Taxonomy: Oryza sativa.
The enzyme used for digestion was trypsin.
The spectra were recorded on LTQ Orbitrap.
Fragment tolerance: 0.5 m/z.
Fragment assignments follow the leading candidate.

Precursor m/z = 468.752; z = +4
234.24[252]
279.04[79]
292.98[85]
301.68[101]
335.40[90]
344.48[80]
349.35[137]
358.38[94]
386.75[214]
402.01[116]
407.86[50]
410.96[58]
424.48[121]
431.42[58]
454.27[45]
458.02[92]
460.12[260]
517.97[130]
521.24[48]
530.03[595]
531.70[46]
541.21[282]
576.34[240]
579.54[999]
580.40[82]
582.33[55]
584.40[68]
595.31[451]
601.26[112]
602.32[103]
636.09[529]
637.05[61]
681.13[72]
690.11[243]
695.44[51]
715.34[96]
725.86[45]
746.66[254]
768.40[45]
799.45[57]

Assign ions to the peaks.
579.54 y10++; 530.03 y9++; 636.09 y11++; 234.24 y2+; 386.75 y10+++; 517.97 b10-H2O++; 424.48 y11+++; 601.26 y16+++; 301.68 b6++; 715.34 b7+; 358.38 b7++; 584.40 b6-H2O+; 410.96 y7++; 799.45 y14-H2O++; 407.86 b8++; 725.86 y13-H2O++

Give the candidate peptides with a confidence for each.
#1 AGKFPTLVTHQESLESK [confident, 99%]

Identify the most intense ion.
The ion observed at m/z 579.54 is y10++. It represents the last 10 residues (VTHQESLESK), charge 2+.